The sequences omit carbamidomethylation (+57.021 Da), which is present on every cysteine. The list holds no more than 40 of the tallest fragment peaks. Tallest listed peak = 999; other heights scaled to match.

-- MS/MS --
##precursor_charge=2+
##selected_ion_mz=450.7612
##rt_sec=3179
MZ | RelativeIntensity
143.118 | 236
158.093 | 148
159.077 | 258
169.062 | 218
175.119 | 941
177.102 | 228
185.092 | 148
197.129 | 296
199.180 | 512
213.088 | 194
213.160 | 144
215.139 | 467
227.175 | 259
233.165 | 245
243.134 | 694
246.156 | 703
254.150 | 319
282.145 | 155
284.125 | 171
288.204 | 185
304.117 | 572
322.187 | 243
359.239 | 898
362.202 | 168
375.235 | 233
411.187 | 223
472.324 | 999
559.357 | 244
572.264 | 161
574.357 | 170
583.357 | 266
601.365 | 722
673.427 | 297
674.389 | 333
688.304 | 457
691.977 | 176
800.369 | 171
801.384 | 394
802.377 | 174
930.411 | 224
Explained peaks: 158.093 (y1-NH3); 159.077 (a2); 169.062 (b2-H2O); 175.119 (y1); 199.180 (int LL-CO); 215.139 (int LE-CO); 227.175 (int LL); 243.134 (int LE); 246.156 (y2); 282.145 (b3-H2O); 359.239 (y3); 411.187 (b4-H2O); 472.324 (y4); 583.357 (y5-H2O); 601.365 (y5)
Ranked matches:
- EGLELLAR (prob. 99%)
Mods: none
Calculated mass: 899.5076 Da
Error: +0.2 ppm
Bonds covered: 5 of 7
Measured neutral mass: 899.508 Da
Order not shown by the fragments: E1-L3

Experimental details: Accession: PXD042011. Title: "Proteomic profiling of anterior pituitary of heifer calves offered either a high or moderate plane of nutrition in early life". The sample comes from Bos taurus. Experimental condition: material: anterior pituitary; time: 21 weeks of age. Protein digestion was performed with trypsin. Spectra were acquired by HCD fragmentation; the instrument was Q Exactive HF.